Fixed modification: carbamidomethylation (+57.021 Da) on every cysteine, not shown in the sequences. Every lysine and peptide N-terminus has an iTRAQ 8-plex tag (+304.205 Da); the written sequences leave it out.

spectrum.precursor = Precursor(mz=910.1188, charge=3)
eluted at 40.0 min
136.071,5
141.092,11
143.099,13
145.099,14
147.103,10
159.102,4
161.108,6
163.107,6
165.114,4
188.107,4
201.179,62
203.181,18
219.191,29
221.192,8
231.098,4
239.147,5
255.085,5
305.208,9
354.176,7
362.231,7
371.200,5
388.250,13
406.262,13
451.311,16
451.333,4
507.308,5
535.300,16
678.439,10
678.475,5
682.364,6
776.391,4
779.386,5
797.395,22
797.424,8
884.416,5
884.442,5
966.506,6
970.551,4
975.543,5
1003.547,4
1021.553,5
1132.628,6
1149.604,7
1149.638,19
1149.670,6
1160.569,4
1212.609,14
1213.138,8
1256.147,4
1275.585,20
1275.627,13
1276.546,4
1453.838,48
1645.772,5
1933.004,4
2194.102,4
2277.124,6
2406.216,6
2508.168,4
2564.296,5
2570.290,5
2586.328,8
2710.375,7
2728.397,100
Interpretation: TEFDSFEDVRDLYEGGIK
Assignment confidence: high
Formula: C108[13C]14H186N28[15N]2O40 | Error: -18.6 ppm | Explained intensity: 41% | Source protein: Lipoxygenase (Ahy_A09g045482, A0A445BMH6) | Organism: Arachis hypogaea
Fragment ions:
136.071,5 = ?
141.092,11 = ?
143.099,13 = ?
145.099,14 = ?
147.103,10 = ?
159.102,4 = ?
161.108,6 = ?
163.107,6 = ?
165.114,4 = ?
188.107,4 = ?
201.179,62 = ?
203.181,18 = ?
219.191,29 = ?
221.192,8 = ?
231.098,4 = ?
239.147,5 = ?
255.085,5 = ?
305.208,9 = ?
354.176,7 = ?
362.231,7 = ?
371.200,5 = ?
388.250,13 = ?
406.262,13 = b(1)+
451.311,16 = y(1)+
451.333,4 = ?
507.308,5 = a(2)+
535.300,16 = b(2)+
678.439,10 = y(4)+
678.475,5 = ?
682.364,6 = b(3)+
776.391,4 = ?
779.386,5 = b(4)-H2O+
797.395,22 = b(4)+
797.424,8 = ?
884.416,5 = ?
884.442,5 = b(5)+
966.506,6 = y(14)++
970.551,4 = y(6)+
975.543,5 = ?
1003.547,4 = ?
1021.553,5 = ?
1132.628,6 = ?
1149.604,7 = ?
1149.638,19 = ?
1149.670,6 = ?
1160.569,4 = ?
1212.609,14 = ?
1213.138,8 = ?
1256.147,4 = ?
1275.585,20 = b(8)+
1275.627,13 = ?
1276.546,4 = ?
1453.838,48 = y(10)+
1645.772,5 = b(11)+
1933.004,4 = ?
2194.102,4 = y(16)+
2277.124,6 = ?
2406.216,6 = ?
2508.168,4 = ?
2564.296,5 = ?
2570.290,5 = ?
2586.328,8 = ?
2710.375,7 = ?
2728.397,100 = precursor+

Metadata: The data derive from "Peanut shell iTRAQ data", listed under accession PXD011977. This one is from Arachis hypogaea. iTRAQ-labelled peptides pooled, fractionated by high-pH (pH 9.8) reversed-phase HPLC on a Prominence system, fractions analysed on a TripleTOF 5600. The sample: run type: fraction series; material: shell; extract: high-pH reversed-phase peptide fraction; itraq channels: mixed treatment conditions. The sample was digested using trypsin. The mass spectrometer used for acquisition was TripleTOF 5600.